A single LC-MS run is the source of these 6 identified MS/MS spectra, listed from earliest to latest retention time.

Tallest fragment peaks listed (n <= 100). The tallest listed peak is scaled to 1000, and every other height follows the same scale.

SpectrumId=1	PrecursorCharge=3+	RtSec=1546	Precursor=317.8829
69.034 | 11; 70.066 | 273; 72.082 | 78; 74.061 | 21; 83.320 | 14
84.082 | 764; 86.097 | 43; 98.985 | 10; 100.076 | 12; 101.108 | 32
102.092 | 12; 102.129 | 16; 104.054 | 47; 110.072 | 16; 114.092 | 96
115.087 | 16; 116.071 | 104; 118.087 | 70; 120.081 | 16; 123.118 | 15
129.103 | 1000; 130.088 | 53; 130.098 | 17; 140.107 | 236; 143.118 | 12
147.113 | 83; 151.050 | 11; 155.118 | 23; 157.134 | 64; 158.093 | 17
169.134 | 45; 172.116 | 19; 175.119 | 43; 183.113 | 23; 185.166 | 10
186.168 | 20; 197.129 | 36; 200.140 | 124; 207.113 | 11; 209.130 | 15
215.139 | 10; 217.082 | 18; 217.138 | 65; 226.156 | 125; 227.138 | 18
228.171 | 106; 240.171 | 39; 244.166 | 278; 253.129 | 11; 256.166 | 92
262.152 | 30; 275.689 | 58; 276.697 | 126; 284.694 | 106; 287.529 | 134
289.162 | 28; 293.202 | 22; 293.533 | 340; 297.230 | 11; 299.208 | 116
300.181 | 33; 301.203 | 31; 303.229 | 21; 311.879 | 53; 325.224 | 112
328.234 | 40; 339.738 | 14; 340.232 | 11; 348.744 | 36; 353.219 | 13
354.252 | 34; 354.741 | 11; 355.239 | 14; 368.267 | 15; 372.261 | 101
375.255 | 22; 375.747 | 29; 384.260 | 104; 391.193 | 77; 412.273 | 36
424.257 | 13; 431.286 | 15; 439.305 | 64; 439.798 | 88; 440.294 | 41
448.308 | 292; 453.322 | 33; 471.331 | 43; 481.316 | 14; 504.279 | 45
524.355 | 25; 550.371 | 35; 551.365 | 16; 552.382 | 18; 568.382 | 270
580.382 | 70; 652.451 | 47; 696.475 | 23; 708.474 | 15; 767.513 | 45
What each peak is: {"147.11": "y1", "74.06": "y1++", "244.17": "y2", "372.26": "y3", "471.33": "y4", "568.38": "y5", "284.69": "y5++", "696.48": "y6", "348.74": "y6++", "767.51": "y7", "256.17": "b2", "384.26": "b3", "481.32": "b4", "580.38": "b5", "708.47": "b6", "354.74": "b6++", "129.10": "y1-H2O", "130.09": "y1-NH3", "226.16": "y2-H2O", "227.14": "y2-NH3", "354.25": "y3-H2O", "355.24": "y3-NH3", "453.32": "y4-H2O", "340.23": "y6-NH3++", "375.75": "y7-NH3++", "157.13": "a1", "228.17": "a2", "311.88": "precursor-H2O+++", "325.22": "internal-KPV", "70.07": "immonium P", "72.08": "immonium V", "84.08": "immonium K-NH3", "101.11": "immonium K"}
Best match: K[Propionyl]AKPVKPK
Conf.: 85%
Alternative assignments: another sequence or form (15%)

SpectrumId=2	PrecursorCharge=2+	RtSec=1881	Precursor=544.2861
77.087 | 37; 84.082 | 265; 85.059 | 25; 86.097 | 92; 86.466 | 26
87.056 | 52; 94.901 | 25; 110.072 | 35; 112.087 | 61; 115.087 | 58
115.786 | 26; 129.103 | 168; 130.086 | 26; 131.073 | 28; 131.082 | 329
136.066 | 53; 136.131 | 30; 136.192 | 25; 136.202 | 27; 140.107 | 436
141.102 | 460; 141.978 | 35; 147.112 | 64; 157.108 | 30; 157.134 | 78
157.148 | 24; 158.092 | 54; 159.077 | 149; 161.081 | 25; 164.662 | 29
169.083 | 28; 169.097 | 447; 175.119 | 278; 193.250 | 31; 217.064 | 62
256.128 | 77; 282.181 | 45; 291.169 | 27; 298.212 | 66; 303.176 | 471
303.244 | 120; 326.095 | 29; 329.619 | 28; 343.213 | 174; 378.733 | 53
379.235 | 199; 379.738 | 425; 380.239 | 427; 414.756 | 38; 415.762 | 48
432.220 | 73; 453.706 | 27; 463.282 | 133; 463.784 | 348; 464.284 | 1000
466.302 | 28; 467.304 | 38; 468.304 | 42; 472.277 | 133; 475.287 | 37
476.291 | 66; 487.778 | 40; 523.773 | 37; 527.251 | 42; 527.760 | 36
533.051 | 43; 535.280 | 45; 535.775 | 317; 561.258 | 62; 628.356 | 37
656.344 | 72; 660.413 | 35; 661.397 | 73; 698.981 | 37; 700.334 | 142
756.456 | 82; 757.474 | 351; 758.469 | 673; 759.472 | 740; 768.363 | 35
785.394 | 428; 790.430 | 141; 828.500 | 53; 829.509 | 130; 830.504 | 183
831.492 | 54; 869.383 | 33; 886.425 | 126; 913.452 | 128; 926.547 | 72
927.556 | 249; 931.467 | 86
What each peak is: {"175.12": "y1", "303.18": "y2", "432.22": "y3", "561.26": "y4", "656.34": "b4", "785.39": "b5", "913.45": "b6", "157.11": "y1-H2O", "158.09": "y1-NH3", "700.33": "y5-NH3", "886.43": "y6-NH3", "768.36": "b5-NH3", "157.13": "a1", "343.21": "a2", "628.36": "a4", "535.28": "precursor-H2O++", "535.78": "precursor-NH3++", "112.09": "immonium R-NH3"}
Best match: K[Propionyl]WREEQR
Conf.: 90%

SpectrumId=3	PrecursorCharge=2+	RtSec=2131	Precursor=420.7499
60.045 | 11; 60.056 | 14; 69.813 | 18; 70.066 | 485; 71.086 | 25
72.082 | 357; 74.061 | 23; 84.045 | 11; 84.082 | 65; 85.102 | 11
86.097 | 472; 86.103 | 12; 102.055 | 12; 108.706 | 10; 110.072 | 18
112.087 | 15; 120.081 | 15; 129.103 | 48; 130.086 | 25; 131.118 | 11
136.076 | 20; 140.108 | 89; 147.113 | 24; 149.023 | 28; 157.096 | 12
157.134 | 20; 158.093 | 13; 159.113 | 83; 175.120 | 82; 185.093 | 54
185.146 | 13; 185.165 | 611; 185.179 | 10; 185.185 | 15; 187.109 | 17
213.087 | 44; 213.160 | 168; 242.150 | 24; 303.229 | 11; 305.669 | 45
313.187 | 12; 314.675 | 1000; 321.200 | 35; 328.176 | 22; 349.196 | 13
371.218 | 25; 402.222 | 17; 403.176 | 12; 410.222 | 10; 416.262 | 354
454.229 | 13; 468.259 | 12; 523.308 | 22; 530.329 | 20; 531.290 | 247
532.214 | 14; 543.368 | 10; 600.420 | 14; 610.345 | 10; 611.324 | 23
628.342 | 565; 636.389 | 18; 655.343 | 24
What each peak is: {"175.12": "y1", "416.26": "y3", "531.29": "y4", "628.34": "y5", "314.68": "y5++", "371.22": "y6++", "213.16": "b2", "158.09": "y1-NH3", "305.67": "y5-H2O++", "185.17": "a2", "185.09": "internal-PD-CO", "213.09": "internal-PD", "242.15": "internal-GK[Propionyl]", "454.23": "internal-PDGK[Propionyl]", "70.07": "immonium P", "72.08": "immonium V", "86.10": "immonium L/I", "112.09": "immonium R-NH3"}
Best match: VLPDGK[Propionyl]R
Conf.: 90%

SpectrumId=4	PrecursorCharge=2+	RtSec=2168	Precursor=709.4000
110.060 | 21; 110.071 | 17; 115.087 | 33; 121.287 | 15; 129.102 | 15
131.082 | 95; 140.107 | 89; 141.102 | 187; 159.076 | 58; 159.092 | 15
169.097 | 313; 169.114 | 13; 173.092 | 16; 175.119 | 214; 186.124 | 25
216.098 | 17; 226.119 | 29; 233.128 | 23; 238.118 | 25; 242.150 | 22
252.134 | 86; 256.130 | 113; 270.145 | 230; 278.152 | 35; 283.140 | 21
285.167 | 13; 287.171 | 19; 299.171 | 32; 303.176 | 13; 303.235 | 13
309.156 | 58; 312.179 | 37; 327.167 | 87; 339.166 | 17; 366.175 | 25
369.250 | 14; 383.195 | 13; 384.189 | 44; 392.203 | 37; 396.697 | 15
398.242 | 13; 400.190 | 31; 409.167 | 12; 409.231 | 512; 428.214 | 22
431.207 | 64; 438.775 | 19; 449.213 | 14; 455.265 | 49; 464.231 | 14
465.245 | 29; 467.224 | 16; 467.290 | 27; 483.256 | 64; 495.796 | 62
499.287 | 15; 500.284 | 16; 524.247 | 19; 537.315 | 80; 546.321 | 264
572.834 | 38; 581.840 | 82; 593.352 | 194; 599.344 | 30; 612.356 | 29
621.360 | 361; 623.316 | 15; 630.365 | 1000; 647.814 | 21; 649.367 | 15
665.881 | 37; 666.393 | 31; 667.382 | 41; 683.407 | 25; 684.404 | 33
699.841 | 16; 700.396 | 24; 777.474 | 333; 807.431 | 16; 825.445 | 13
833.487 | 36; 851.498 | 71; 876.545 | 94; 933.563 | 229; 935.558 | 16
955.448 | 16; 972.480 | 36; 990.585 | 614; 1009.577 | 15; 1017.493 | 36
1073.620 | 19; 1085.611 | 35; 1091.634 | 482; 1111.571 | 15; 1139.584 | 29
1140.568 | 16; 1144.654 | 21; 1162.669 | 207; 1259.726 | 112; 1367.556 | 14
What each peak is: {"175.12": "y1", "312.18": "y2", "409.23": "y3", "593.35": "y4", "777.47": "y5", "876.55": "y6", "438.78": "y6++", "933.56": "y7", "467.29": "y7++", "990.59": "y8", "495.80": "y8++", "1091.63": "y9", "546.32": "y9++", "1162.67": "y10", "581.84": "y10++", "1259.73": "y11", "630.37": "y11++", "665.88": "y12++", "159.08": "b2", "256.13": "b3", "327.17": "b4", "428.21": "b5", "825.45": "b9", "1009.58": "b10", "392.20": "y3-NH3", "1073.62": "y9-H2O", "537.32": "y9-H2O++", "1144.65": "y10-H2O", "572.83": "y10-H2O++", "621.36": "y11-H2O++", "238.12": "b3-H2O", "309.16": "b4-H2O", "467.22": "b6-H2O", "524.25": "b7-H2O", "623.32": "b8-H2O", "807.43": "b9-H2O", "131.08": "a2", "299.17": "a4", "700.40": "precursor-H2O++", "141.10": "internal-AP-CO", "169.10": "internal-AP", "173.09": "internal-AT", "216.10": "internal-TGG", "252.13": "internal-PAT-H2O", "270.15": "internal-PAT", "369.25": "internal-K[Propionyl]K[Propionyl]", "384.19": "internal-PATGG", "398.24": "internal-GGVK[Propionyl]", "483.26": "internal-PATGGV", "110.07": "immonium H"}
Best match: SAPATGGVK[Propionyl]K[Propionyl]PHR
Conf.: 90%

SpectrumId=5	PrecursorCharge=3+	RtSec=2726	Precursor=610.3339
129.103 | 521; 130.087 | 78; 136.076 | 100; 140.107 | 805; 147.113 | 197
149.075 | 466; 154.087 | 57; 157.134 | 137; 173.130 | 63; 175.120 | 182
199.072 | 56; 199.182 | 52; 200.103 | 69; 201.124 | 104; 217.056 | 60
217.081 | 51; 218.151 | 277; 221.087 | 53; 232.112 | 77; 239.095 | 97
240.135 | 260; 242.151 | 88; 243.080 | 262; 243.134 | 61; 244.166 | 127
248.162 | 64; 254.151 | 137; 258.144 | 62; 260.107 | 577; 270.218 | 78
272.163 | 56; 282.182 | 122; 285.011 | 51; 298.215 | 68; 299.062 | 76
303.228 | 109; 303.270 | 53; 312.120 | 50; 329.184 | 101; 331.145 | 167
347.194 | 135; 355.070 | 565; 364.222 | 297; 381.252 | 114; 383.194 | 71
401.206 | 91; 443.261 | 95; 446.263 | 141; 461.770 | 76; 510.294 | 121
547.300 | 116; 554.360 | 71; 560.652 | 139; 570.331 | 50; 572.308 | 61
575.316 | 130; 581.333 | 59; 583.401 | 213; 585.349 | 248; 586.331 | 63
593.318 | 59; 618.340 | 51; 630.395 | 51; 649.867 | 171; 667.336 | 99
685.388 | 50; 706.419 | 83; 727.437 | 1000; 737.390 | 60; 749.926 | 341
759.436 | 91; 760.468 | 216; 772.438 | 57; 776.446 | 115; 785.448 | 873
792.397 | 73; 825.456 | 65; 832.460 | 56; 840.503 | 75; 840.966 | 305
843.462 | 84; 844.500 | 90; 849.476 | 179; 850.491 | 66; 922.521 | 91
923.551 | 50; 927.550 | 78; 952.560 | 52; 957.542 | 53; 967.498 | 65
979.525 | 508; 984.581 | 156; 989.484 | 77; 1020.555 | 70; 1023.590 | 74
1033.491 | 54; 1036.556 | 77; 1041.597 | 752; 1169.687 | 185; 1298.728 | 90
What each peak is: {"147.11": "y1", "218.15": "y2", "347.19": "y3", "446.26": "y4", "727.44": "y6", "364.22": "y6++", "927.55": "y8", "984.58": "y9", "1041.60": "y10", "1169.69": "y11", "585.35": "y11++", "1298.73": "y12", "649.87": "y12++", "706.42": "y13++", "749.93": "y14++", "785.45": "y15++", "849.48": "y16++", "260.11": "b2", "331.15": "b3", "989.48": "b10", "129.10": "y1-H2O", "130.09": "y1-NH3", "201.12": "y2-NH3", "329.18": "y3-H2O", "1023.59": "y10-H2O", "776.45": "y15-H2O++", "840.97": "y16-NH3++", "243.08": "b2-NH3", "232.11": "a2", "200.10": "internal-QA", "240.14": "internal-EK-H2O", "243.13": "internal-IE", "254.15": "internal-ASI-H2O", "258.14": "internal-EK", "272.16": "internal-ASI", "282.18": "internal-PK[Propionyl]", "381.25": "internal-PK[Propionyl]V", "401.21": "internal-ASIE", "510.29": "internal-PK[Propionyl]VE", "581.33": "internal-PK[Propionyl]VEA"}
Best match: MQASIEKGGSLPK[Propionyl]VEAK
Conf.: 90%

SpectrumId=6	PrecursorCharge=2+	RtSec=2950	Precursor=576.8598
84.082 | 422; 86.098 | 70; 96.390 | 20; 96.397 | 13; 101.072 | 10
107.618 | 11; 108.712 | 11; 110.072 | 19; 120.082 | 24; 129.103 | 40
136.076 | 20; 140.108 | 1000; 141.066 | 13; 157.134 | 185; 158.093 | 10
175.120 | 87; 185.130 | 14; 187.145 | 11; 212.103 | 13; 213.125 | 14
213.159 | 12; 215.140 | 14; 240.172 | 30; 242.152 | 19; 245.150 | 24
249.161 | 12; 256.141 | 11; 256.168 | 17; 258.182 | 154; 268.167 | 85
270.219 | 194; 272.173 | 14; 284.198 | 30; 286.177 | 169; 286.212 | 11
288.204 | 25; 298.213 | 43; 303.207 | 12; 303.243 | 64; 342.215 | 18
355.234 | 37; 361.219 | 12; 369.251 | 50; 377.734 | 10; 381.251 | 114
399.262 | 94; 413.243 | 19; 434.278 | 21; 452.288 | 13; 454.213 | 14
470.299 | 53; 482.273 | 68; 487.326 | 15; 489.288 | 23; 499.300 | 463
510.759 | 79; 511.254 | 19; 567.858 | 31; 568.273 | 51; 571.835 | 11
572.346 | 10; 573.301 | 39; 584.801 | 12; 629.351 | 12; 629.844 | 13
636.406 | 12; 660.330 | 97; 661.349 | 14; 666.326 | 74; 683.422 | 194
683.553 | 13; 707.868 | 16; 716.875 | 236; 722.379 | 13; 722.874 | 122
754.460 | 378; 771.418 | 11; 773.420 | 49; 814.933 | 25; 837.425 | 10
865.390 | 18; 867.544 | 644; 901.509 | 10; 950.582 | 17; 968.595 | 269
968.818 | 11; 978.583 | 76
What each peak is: {"175.12": "y1", "288.20": "y2", "499.30": "y4", "683.42": "y5", "342.22": "y5++", "754.46": "y6", "377.73": "y6++", "867.54": "y7", "434.28": "y7++", "968.60": "y8", "286.18": "b2", "399.26": "b3", "470.30": "b4", "158.09": "y1-NH3", "482.27": "y4-NH3", "950.58": "y8-H2O", "268.17": "b2-H2O", "381.25": "b3-H2O", "452.29": "b4-H2O", "636.41": "b5-H2O", "157.13": "a1", "258.18": "a2", "567.86": "precursor-H2O++", "185.13": "internal-LA", "187.15": "internal-TL-CO", "212.10": "internal-PN", "215.14": "internal-TL", "256.17": "internal-AK[Propionyl]", "369.25": "internal-LAK[Propionyl]", "86.10": "immonium L/I"}
Best match: K[Propionyl]TLAK[Propionyl]PNIR
Conf.: 90%

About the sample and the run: The sample was taken from Homo sapiens. Recorded for this sample: strain: U2OS; material: cells (histone gel bands from total extract). Digestion was done with trypsin. Measured on Q Exactive HF (HCD).